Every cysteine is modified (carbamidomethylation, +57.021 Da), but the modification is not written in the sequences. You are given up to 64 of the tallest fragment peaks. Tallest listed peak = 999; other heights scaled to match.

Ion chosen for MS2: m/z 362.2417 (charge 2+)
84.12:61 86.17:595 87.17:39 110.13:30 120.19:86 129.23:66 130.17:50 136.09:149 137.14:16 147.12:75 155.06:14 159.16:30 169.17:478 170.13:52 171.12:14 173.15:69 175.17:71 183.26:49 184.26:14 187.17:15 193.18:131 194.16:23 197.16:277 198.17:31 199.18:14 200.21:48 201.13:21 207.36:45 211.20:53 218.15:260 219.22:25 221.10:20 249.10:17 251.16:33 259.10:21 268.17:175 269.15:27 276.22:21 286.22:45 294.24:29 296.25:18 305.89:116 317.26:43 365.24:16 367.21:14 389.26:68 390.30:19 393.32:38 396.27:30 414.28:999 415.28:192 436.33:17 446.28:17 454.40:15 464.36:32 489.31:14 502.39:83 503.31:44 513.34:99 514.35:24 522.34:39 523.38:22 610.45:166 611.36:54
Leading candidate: IPVPVAK
ID confidence: 0.99
PTMs: none; Chemical formula: C35H62N8O8; Precursor error: -0.3 ppm; Share of listed intensity explained: 43%; Cleavages seen: 6 of 6; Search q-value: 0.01; Protein's organism: Homo sapiens; Precursor neutral mass: 722.469 Da
Labelled peaks: 414.28 (y(4)), 218.15 (y(2)), 415.28 (y(4) isotope), 610.45 (y(6)), 193.18 (b(2)-H2O), 305.89 (y(6)++), 513.34 (y(5)), 147.12 (y(1)), 389.26 (b(4)-H2O), 611.36 (y(6) isotope), 211.20 (b(2)), 200.21 (y(2)-H2O), 317.26 (y(3)), 396.27 (y(4)-H2O), 514.35 (y(5) isotope), 390.30 (b(4)-H2O isotope)

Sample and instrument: This one is from Homo sapiens. Conditions of this sample: material: skeletal muscle biopsy; clinical group: healthy (no neuromuscular disorder); extract: whole tissue protein lysate, tryptic digest. Proteolytic enzyme: trypsin. Fragment spectra were generated by HCD and measured on Orbitrap Fusion Lumos. Low-resolution MS/MS; allow 0.5 m/z on fragment masses.